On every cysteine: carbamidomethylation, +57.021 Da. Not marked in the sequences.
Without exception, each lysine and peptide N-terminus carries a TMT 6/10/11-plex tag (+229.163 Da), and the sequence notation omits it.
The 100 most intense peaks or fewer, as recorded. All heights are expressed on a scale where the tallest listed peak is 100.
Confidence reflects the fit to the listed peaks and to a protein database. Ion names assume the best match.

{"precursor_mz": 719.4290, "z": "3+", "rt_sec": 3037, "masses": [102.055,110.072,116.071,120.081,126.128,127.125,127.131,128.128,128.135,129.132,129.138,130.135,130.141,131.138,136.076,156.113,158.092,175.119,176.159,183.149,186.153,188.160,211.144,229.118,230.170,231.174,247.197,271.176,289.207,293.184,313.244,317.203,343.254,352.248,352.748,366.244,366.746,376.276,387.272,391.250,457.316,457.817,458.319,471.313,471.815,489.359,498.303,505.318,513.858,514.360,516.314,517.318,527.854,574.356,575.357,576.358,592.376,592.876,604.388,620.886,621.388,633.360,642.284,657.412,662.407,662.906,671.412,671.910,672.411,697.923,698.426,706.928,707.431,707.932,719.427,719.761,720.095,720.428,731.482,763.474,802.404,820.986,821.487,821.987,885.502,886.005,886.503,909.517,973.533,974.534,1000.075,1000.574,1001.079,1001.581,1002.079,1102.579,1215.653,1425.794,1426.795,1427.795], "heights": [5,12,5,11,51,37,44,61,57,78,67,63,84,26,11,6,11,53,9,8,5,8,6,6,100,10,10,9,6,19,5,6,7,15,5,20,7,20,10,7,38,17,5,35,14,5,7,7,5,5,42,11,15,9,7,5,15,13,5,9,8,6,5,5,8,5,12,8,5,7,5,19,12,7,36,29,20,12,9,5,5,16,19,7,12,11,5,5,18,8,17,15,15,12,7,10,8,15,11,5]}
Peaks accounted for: 102.055 = Imm-E, 126.128 = reporter ion, 127.125 = reporter ion, 127.131 = reporter ion, 128.128 = reporter ion, 128.135 = reporter ion, 129.132 = reporter ion, 129.138 = reporter ion, 130.135 = reporter ion, 130.141 = reporter ion, 131.138 = reporter ion, 158.092 = y1-NH3, 175.119 = y1, 183.149 = int PI-CO, 211.144 = int PI, 229.118 = int LD, 230.170 = intact tag, 231.174 = intact tag 13C, 271.176 = y2-NH3, 289.207 = a1, 317.203 = b1, 366.244 = b3 2+, 366.746 = b3 2+ 13C, 387.272 = y3, 471.313 = b5 2+, 471.815 = b5 2+ 13C, 498.303 = y4-H2O, 516.314 = y4, 517.318 = y4 13C, 527.854 = b6 2+, 592.376 = b7 2+, 592.876 = b7 2+ 13C, 620.886 = b8 2+, 621.388 = b8 2+ 13C, 662.407 = b9-H2O 2+, 662.906 = b9-H2O 2+ 13C, 671.412 = b9 2+, 671.910 = b9 2+ 13C, 672.411 = b9 2+ 13C2, 697.923 = b10-H2O 2+, 698.426 = b10-H2O 2+ 13C, 706.928 = b10 2+, 707.431 = b10 2+ 13C, 707.932 = b10 2+ 13C2, 719.427 = prec 3+, 719.761 = prec 3+ 13C, 720.095 = prec 3+ 13C2, 720.428 = prec 3+ 13C3, 731.482 = b3, 763.474 = b11 2+, 820.986 = b12 2+, 821.487 = b12 2+ 13C, 821.987 = b12 2+ 13C2, 885.502 = b13 2+, 886.005 = b13 2+ 13C, 886.503 = b13 2+ 13C2, 973.533 = y9, 974.534 = y9 13C, 1102.579 = y10, 1215.653 = y11, 1425.794 = y13, 1426.795 = y13 13C, 1427.795 = y13 13C2
Shortlist: {"SGKPILEGTALDEVLR": "99%"}
Chemical formula: C90[13C]8H168N22[15N]2O29
Bonds covered: 12 of 15
From protein: HAUS augmin-like complex subunit 3 (Haus3, Q8QZX2)
Residues: 67-82
Organism: Mus musculus
Observed mass: 2155.265 Da
Residues whose order the peaks leave open: G2-K3, P4-I5, V14-L15

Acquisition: The sample material stems from Mus musculus. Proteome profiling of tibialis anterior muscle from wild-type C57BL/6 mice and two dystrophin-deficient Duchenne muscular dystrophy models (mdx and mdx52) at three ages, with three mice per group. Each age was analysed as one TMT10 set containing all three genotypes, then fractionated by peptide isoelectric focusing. Digestion protease: trypsin. Spectra from Q Exactive, fragmentation method HCD.